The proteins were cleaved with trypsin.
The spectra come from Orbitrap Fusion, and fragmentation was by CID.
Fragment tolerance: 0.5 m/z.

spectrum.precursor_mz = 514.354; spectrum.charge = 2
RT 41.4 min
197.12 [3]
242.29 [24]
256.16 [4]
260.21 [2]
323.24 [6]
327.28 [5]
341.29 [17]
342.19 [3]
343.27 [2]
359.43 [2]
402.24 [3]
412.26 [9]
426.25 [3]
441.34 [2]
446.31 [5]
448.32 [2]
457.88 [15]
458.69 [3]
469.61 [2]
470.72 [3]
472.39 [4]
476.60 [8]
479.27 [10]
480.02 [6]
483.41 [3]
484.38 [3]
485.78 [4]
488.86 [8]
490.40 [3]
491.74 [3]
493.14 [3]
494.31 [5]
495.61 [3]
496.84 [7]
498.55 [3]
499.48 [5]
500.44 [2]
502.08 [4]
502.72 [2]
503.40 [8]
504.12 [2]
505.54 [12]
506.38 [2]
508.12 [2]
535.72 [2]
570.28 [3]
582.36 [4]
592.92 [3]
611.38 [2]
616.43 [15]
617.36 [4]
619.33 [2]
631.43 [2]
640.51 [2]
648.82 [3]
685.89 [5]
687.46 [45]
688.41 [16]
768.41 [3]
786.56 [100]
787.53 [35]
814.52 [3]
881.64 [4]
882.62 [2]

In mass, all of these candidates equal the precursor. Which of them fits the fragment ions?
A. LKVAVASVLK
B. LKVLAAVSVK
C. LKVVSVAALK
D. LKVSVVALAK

A, which is LKVAVASVLK.

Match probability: 0.99
Fragment assignments: b2 242.29, y2 260.21, b3-18 323.24, b3 341.29, y3 359.43, b4 412.26, y4 446.31, y9(2+) 457.88, a5 483.41, b5-17 494.31, prec-18(2+) 505.54, b6 582.36, y6 616.43, y6+i 617.36, y7 687.46, y7+i 688.41, y8 786.56, y8+i 787.53, b9 881.64, b9+i 882.62